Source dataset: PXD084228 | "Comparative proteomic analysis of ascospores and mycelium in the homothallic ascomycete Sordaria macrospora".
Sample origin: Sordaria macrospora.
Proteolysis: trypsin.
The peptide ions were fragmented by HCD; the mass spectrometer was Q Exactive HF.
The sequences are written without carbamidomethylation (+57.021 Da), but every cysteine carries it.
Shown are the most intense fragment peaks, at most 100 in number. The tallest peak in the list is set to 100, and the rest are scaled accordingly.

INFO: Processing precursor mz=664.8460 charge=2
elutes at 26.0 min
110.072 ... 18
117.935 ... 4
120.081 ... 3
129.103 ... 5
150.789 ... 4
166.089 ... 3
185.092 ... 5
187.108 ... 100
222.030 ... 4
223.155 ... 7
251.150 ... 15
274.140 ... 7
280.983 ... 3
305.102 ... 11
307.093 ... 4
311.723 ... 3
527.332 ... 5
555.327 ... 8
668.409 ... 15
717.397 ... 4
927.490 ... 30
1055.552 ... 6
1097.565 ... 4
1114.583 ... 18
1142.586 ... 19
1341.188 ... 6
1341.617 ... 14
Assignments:
187.11	y2
274.14	y3
555.33	b5
668.41	b6
927.49	b9
1055.55	b10
1142.59	b11
527.33	a5
1114.58	a11
185.09	int. SP
Best candidate: RVEGILSGDQSPA - 90%
Modified residues: none
Elemental formula: C55H93N17O21
Species: Sordaria macrospora
Precursor neutral mass: 1327.677 Da